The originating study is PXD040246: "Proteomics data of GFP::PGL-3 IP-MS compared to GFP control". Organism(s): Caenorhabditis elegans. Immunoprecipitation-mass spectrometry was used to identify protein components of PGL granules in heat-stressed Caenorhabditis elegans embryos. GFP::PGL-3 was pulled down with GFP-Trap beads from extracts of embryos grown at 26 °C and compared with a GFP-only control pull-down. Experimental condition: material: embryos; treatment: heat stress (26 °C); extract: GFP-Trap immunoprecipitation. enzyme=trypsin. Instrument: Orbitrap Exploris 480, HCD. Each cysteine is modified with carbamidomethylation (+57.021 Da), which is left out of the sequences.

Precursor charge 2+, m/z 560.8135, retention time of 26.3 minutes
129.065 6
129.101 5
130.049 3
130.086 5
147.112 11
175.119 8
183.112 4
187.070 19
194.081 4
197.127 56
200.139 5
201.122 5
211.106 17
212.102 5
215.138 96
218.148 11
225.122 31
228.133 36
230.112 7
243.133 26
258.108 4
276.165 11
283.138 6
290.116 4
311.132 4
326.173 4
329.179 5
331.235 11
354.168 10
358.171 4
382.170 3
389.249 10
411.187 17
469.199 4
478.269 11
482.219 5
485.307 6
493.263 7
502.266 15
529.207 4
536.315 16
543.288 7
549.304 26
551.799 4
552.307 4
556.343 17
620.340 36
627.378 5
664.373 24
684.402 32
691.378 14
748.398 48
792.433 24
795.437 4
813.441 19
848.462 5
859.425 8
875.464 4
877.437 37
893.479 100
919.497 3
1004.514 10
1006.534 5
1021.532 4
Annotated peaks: 893.479 -> y7; 228.133 -> b2; 792.433 -> y6; 664.373 -> y5; 211.106 -> b2-NH3; 536.315 -> y4; 502.266 -> y8-H2O++; 276.165 -> y2; 389.249 -> y3; 1004.514 -> y8-NH3; 175.119 -> y1; 329.179 -> b3; 200.139 -> a2; 358.171 -> int. QTQ; 1021.532 -> y8; 551.799 -> precursor-H2O++; 875.464 -> y7-H2O
Ranked matches:
* VQTQQFLTR (confidence 0.90)
PTMs: none | Formula: C49H81N15O15 | Mass error: +7.8 ppm | Share of listed intensity explained: 31% | Bonds covered: 8 of 8 | From protein: Phosphatidylinositol 3,4,5-trisphosphate 3-phosphatase and dual-specificity protein phosphatase daf-18 (daf-18, G5EE01) | Order not fixed by the main ion series: none